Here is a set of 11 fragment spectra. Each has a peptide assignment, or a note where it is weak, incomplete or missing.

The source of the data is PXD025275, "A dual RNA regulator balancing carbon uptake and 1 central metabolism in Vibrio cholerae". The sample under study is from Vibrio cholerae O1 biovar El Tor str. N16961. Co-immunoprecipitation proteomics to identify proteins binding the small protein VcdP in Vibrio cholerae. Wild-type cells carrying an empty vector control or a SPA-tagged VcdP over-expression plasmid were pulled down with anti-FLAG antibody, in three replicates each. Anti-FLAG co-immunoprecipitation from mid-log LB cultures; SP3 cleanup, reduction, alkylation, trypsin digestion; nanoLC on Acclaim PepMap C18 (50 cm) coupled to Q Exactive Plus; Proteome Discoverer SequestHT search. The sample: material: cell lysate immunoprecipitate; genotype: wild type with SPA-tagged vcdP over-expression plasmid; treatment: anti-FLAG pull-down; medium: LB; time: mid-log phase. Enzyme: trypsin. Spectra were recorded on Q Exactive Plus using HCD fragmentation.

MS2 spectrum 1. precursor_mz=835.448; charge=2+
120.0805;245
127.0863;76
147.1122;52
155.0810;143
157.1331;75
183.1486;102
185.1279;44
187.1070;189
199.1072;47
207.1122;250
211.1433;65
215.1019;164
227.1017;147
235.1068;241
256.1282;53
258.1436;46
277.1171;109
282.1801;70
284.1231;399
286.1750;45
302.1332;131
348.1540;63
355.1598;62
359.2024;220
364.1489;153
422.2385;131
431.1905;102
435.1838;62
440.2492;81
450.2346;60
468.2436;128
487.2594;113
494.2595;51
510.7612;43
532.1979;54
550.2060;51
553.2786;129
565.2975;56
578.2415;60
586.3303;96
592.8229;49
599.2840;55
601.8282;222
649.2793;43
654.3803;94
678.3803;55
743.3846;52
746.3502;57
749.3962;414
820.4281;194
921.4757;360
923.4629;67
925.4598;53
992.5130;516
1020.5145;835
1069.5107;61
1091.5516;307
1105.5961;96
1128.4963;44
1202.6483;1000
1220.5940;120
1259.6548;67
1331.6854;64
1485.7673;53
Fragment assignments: 359.2024 is y3 +PSR, 487.2594 is y4 +Q, 586.3303 is y5 +V, 749.3962 is y6 +Y, 820.4281 is y7 +A, 921.4757 is y8 +T, 992.5130 is y9 +A, 1105.5961 is y10 +I, 1202.6483 is y11 +P, 601.8282 is y11^2+, 1331.6854 is y12 +E, 1485.7673 is y14 +GP, 743.3846 is y14^2+, 185.1279 is b2 +AL, 468.2436 is b5 +GPE, 565.2975 is b6 +P, 678.3803 is b7 +I, 592.8229 is y11-H2O^2+, 450.2346 is b5-H2O, 157.1331 is a2, 440.2492 is a5, 127.0863 is internal-GP-CO, 155.0810 is internal-GP, 183.1486 is internal-PI-CO, 199.1072 is internal-PE-CO, 207.1122 is internal-AY-CO, 211.1433 is internal-PI, 227.1017 is internal-PE, 235.1068 is internal-AY, 282.1801 is internal-PIA, 284.1231 is internal-GPE, 286.1750 is internal-IAT
Candidates: {"ALGPEPIATAYVQPSR": "almost certain"}

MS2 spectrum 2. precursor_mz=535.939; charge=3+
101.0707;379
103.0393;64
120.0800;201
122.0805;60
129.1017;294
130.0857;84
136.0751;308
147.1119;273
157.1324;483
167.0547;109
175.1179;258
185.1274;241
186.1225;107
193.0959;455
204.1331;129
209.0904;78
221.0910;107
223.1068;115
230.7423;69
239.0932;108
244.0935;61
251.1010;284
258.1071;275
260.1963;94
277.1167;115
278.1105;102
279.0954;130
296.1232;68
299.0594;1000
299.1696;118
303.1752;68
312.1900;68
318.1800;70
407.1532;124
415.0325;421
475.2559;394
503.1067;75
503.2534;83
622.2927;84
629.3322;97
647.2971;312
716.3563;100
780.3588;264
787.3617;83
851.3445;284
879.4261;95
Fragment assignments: 175.1179 is y1 +R, 303.1752 is y2 +Q, 475.2559 is y4 +TA, 622.2927 is y5 +M(ox), 780.3588 is y7 +SA, 879.4261 is y8 +V, 185.1274 is b2 +AI, 299.1696 is b3 +N, 629.3322 is y6-CH4SO, 157.1324 is a2, 407.1532 is internal-SAM(ox)T, 101.0707 is imm Q
Candidates: {"AINVNTNVSAM(ox)TAQR": "almost certain"}

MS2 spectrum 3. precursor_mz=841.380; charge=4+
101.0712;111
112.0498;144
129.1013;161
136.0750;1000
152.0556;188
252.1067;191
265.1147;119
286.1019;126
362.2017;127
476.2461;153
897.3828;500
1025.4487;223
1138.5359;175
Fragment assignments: 362.2017 is y3 +TNK, 476.2461 is y4 +N, 897.3828 is y7 +YEE, 1025.4487 is y8 +Q, 1138.5359 is y9 +L, 252.1067 is b2 +NH, 129.1013 is y1-H2O, 265.1147 is internal-TY, 101.0712 is imm Q, 136.0750 is imm Y
Candidates: {"NHVAVSHQGDWQDVGQSDTYLQYEENTNK": "about even"}

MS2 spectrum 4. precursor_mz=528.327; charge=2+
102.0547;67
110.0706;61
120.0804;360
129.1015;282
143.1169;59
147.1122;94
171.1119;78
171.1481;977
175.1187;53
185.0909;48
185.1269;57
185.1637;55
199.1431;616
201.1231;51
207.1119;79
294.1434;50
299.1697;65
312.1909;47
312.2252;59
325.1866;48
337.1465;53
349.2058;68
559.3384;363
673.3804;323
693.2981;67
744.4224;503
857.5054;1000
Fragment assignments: 147.1122 is y1 +K, 349.2058 is y3 +TT, 559.3384 is y5 +PL, 673.3804 is y6 +N, 744.4224 is y7 +A, 857.5054 is y8 +L, 199.1431 is b2 +VV, 312.2252 is b3 +L, 129.1015 is y1-H2O, 171.1481 is a2, 185.1269 is internal-LA, 299.1697 is internal-LAN, 312.1909 is internal-PLT, 325.1866 is internal-NPL
Candidates: {"VVLANPLTTK": "almost certain"}

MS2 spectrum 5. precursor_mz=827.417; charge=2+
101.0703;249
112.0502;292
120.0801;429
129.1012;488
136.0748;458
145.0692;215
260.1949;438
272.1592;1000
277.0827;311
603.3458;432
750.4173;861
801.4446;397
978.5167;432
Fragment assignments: 260.1949 is y2 +LK, 603.3458 is y5 +PM(ox)V, 750.4173 is y6 +F, 978.5167 is y8 +LD, 272.1592 is b3 +TGL, 129.1012 is y1-H2O, 801.4446 is y7-CH4SO, 277.0827 is internal-M(ox)E, 101.0703 is imm Q, 120.0801 is imm F
Candidates: {"TGLM(ox)EQLDFPM(ox)VLK": "highly likely"}

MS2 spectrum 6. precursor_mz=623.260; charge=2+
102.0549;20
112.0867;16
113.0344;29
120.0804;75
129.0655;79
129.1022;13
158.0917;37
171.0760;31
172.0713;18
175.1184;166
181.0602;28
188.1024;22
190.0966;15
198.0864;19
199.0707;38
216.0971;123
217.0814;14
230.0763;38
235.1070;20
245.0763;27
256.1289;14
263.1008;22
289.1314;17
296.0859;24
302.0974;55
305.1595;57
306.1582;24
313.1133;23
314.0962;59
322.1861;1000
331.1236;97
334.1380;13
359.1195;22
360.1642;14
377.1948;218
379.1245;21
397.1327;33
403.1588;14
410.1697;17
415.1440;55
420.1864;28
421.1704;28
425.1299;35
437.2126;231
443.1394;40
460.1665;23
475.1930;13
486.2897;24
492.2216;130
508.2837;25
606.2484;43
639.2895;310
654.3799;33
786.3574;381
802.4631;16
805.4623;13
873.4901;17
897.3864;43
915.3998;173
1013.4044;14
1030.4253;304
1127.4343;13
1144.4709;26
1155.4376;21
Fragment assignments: 175.1184 is y1 +R, 306.1582 is y2 +M, 377.1948 is y3 +A, 492.2216 is y4 +D, 639.2895 is y5 +F, 786.3574 is y6 +F, 915.3998 is y7 +E, 1030.4253 is y8 +D, 1144.4709 is y9 +N, 216.0971 is b2 +TN, 331.1236 is b3 +D, 460.1665 is b4 +E, 158.0917 is y1-NH3, 289.1314 is y2-NH3, 475.1930 is y4-NH3, 897.3864 is y7-H2O, 1013.4044 is y8-NH3, 1127.4343 is y9-NH3, 198.0864 is b2-H2O, 199.0707 is b2-NH3, 313.1133 is b3-H2O, 314.0962 is b3-NH3, 443.1394 is b4-NH3, 188.1024 is a2, 217.0814 is internal-DE-CO, 230.0763 is internal-ND, 235.1070 is internal-FD-CO, 245.0763 is internal-DE, 263.1008 is internal-FD, 334.1380 is internal-FDA, 359.1195 is internal-NDE, 410.1697 is internal-FFD, 102.0549 is imm E, 112.0867 is imm R-NH3, 120.0804 is imm F
Candidates: {"TNDEFFDAMR": "highly likely"}

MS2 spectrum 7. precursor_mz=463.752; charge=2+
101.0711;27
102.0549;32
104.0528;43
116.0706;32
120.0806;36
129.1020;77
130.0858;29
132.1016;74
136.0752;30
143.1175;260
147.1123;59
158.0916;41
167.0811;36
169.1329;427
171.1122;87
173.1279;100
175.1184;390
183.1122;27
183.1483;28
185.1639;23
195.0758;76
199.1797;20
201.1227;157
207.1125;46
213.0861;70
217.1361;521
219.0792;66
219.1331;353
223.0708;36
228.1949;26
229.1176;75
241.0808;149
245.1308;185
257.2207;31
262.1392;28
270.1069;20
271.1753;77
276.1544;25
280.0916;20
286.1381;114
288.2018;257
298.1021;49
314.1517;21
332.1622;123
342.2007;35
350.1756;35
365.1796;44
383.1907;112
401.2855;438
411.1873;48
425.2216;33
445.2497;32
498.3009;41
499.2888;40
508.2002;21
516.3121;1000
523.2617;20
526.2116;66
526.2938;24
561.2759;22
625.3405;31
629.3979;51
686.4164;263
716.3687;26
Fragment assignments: 175.1184 is y1 +R, 288.2018 is y2 +I, 401.2855 is y3 +L, 516.3121 is y4 +D, 629.3979 is y5 +L, 686.4164 is y6 +G, 241.0808 is b2 +(pyro)-QE, 298.1021 is b3 +G, 411.1873 is b4 +L, 526.2116 is b5 +D, 158.0916 is y1-NH3, 271.1753 is y2-NH3, 498.3009 is y4-H2O, 499.2888 is y4-NH3, 223.0708 is b2-H2O, 280.0916 is b3-H2O, 508.2002 is b5-H2O, 213.0861 is a2, 270.1069 is a3, 383.1907 is a4, 143.1175 is internal-GL-CO, 171.1122 is internal-GL, 201.1227 is internal-LD-CO, 229.1176 is internal-LD, 286.1381 is internal-GLD, 342.2007 is internal-LDL, 101.0711 is imm Q, 102.0549 is imm E
Candidates: {"(pyro)-QEGLDLIR": "almost certain"}

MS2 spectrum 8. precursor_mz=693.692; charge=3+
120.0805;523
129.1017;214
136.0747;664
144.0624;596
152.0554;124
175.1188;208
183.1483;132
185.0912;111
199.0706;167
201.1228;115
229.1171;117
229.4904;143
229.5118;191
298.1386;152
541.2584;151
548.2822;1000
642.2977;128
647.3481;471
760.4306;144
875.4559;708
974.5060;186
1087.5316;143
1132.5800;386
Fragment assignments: 175.1188 is y1 +R, 548.2822 is y4 +PFE, 647.3481 is y5 +V, 760.4306 is y6 +I, 875.4559 is y7 +D, 1132.5800 is y10 +SAV, 229.1171 is b2 +ID, 541.2584 is b6-H2O, 642.2977 is b7-H2O, 1087.5316 is b12-H2O, 201.1228 is a2, 120.0805 is imm F
Candidates: {"IDTGATTSSISAVDIVPFER": "highly likely"}

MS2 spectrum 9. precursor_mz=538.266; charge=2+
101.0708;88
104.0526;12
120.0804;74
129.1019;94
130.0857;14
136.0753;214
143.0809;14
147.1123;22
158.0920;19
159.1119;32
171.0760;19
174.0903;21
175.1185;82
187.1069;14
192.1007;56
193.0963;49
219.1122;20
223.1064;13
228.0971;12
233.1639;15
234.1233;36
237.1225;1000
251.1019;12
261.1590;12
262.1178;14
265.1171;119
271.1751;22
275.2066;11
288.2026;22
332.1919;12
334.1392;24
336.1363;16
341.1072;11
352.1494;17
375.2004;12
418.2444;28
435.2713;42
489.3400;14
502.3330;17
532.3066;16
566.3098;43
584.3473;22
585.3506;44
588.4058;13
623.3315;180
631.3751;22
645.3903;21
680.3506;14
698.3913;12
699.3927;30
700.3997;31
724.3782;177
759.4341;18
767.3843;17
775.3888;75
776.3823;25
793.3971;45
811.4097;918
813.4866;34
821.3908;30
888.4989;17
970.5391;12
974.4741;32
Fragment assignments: 175.1185 is y1 +R, 288.2026 is y2 +L, 435.2713 is y3 +F, 566.3098 is y4 +M, 623.3315 is y5 +G, 724.3782 is y6 +T, 811.4097 is y7 +S, 974.4741 is y8 +Y, 265.1171 is b2 +TY, 352.1494 is b3 +S, 158.0920 is y1-NH3, 271.1751 is y2-NH3, 418.2444 is y3-NH3, 793.3971 is y7-H2O, 334.1392 is b3-H2O, 237.1225 is a2, 223.1064 is internal-YS-CO, 233.1639 is internal-FL-CO, 251.1019 is internal-YS, 261.1590 is internal-FL, 336.1363 is internal-GMF, 104.0526 is imm M, 120.0804 is imm F, 136.0753 is imm Y
Candidates: {"TYSTGMFLR": "almost certain"}

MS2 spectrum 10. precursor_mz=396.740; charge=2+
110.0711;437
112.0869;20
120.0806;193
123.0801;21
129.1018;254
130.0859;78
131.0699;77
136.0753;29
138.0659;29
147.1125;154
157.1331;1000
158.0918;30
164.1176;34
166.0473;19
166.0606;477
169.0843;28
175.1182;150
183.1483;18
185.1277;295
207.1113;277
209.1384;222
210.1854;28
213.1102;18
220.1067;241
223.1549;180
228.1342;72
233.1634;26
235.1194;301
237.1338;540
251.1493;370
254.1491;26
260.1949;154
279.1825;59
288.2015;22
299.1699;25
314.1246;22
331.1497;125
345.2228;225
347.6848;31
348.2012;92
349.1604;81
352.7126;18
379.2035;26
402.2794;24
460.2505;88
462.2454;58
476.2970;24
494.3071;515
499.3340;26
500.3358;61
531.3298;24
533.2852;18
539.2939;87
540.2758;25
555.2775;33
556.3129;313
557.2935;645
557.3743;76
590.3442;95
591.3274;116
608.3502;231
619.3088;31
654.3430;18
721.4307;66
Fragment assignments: 147.1125 is y1 +K, 260.1949 is y2 +I, 494.3071 is y4 +PH, 608.3502 is y5 +N, 721.4307 is y6 +L, 185.1277 is b2 +AL, 299.1699 is b3 +N, 533.2852 is b5 +PH, 129.1018 is y1-H2O, 130.0859 is y1-NH3, 476.2970 is y4-H2O, 591.3274 is y5-NH3, 157.1331 is a2, 348.2012 is internal-PHI, 349.1604 is internal-NPH, 462.2454 is internal-LNPH, 110.0711 is imm H
Candidates: {"ALNPHIK": "almost certain"}

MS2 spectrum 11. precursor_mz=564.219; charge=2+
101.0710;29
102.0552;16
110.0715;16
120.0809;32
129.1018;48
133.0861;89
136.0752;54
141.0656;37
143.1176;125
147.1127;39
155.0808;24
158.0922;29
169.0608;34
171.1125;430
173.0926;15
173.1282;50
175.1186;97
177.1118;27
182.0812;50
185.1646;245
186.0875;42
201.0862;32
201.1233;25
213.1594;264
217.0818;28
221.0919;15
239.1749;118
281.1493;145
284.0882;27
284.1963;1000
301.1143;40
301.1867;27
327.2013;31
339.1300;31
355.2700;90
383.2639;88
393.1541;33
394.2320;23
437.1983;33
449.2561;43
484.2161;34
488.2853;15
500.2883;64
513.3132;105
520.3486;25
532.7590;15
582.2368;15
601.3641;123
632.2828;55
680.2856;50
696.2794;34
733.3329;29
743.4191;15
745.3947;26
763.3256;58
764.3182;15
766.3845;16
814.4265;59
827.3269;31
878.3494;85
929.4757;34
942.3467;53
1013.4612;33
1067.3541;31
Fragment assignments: 175.1186 is y1 +R, 437.1983 is y3 +MM, 680.2856 is y5 +NE, 827.3269 is y6 +M(ox), 942.3467 is y7 +D, 186.0875 is b2 +AN, 301.1143 is b3 +D, 763.3256 is y6-CH4SO, 878.3494 is y7-CH4SO, 169.0608 is b2-NH3, 284.0882 is b3-NH3, 158.0922 is a2, 102.0552 is imm E
Candidates: {"ANDM(ox)NEMMR": "about even", "ANDMNEM(ox)MR": "less likely", "ANDMNEMM(ox)R": "less likely"}